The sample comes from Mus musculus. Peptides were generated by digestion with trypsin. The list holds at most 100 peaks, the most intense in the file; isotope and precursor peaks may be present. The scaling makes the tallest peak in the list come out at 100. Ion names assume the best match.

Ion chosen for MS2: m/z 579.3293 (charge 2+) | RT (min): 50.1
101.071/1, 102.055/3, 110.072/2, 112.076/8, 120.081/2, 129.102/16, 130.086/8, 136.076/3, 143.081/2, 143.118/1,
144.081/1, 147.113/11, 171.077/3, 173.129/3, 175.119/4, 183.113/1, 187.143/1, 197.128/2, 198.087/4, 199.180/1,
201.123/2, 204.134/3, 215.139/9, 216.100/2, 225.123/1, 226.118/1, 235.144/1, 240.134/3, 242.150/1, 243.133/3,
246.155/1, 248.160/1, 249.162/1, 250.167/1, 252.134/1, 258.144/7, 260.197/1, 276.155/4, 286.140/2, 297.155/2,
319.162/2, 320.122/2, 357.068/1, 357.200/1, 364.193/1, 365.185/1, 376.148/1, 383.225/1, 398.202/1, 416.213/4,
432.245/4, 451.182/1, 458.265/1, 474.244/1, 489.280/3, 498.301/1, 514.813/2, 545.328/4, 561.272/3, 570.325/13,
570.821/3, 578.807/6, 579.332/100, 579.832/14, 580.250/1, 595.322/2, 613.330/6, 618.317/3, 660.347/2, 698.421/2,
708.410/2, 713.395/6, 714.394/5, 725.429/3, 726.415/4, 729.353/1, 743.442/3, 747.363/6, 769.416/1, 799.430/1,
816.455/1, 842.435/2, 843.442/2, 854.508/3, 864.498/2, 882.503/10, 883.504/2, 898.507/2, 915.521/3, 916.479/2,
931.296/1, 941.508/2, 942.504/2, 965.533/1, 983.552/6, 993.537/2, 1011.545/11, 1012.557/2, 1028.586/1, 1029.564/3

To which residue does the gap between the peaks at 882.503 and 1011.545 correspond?
The gap amounts to 129.042; the matching residue is glutamate (E) at residue mass 129.043.

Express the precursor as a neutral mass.
1156.644 Da, where the mass equals 2 times (m/z − 1.00728).

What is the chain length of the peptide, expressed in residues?
9 residues long.

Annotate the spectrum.
a1+ (102.055) | y1-H2O+ (129.102) | y1-NH3+ (130.086) | y1+ (147.113) | a2+ (215.139) | b2-H2O+ (225.123) | b2+ (243.133) | y2-H2O+ (258.144) | y2+ (276.155) | int(K[+27.9949]E) (286.140) | y3+ (432.245) | y7++ (458.265) | b4+ (498.301) | y8++ (514.813) | y4+ (545.328) | prec-H2O++ (570.325) | prec++ (579.332) | prec++ isotope (579.832) | b5-H2O+ (595.322) | b5+ (613.330) | a6+ (698.421) | b6+ (726.415) | y6-NH3+ (799.430) | y6+ (816.455) | a7+ (854.508) | b7-H2O+ (864.498) | b7+ (882.503) | b7+ isotope (883.504) | y7+ (915.521) | a8+ (983.552) | b8-H2O+ (993.537) | b8+ (1011.545) | b8+ isotope (1012.557)

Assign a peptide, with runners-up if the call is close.
EIVRDIK[+27.9949]EK
Confidence: 0.90

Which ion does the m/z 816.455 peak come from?
The peak at m/z 816.455 is the ion y6+, which here means the last 6 residues (RDIKEK), charge 1+.

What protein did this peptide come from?
Actin, cytoplasmic 2 (Actg1, P63260), residues 207 to 215 (not unique: other genes encoding it, 6).

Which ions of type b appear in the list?
b2, b4, b5, b6, b7 and b8.